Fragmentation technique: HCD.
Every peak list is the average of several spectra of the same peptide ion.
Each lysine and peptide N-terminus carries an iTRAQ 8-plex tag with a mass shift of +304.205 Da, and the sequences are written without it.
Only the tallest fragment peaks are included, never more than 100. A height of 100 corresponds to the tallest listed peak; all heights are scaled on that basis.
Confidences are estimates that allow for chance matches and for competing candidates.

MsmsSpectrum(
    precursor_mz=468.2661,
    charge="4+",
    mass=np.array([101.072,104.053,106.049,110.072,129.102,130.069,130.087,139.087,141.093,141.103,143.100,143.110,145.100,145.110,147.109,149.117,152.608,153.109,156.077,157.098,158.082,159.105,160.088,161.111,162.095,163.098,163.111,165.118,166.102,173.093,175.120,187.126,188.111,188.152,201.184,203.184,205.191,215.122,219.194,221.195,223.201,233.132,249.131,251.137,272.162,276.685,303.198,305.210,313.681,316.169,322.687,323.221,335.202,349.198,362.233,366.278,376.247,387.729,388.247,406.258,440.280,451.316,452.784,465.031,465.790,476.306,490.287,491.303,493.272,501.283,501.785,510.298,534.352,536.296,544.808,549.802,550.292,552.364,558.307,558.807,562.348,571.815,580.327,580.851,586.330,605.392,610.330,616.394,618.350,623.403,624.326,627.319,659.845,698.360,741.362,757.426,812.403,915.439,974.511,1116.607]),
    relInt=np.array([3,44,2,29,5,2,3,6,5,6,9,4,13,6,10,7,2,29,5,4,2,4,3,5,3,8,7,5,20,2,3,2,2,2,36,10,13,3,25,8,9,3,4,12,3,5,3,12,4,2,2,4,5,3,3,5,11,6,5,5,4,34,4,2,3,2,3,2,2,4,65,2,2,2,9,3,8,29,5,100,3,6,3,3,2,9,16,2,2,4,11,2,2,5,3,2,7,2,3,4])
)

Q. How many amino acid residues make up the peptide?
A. Its length is 11 residues.

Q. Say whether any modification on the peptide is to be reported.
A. No, nothing to report.

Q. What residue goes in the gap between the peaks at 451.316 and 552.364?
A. The observed gap, 101.048, agrees with the residue mass of threonine (T), 101.048.

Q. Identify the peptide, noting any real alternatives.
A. ANQRLDNMATK
P(correct): 99%

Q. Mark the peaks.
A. {"101.072": "Q immonium", "104.053": "M immonium", "145.100": "internal AT-CO", "173.093": "internal AT", "276.685": "y2 2+", "303.198": "y3-H2O 2+", "305.210": "whole tag", "376.247": "b1", "387.729": "b4 2+", "451.316": "y1", "490.287": "b2", "493.272": "b6-NH3 2+", "501.785": "b6 2+", "534.352": "y2-H2O", "549.802": "b7-H2O 2+", "550.292": "b7-NH3 2+", "552.364": "y2", "558.807": "b7 2+", "605.392": "y3-H2O", "618.350": "b3", "623.403": "y3", "624.326": "b8 2+", "659.845": "b9 2+", "757.426": "b4-NH3", "1116.607": "b7"}

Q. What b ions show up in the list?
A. b1, b2, b3, b4, b6, b7, b8 and b9.

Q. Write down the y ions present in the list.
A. y1, y2 and y3.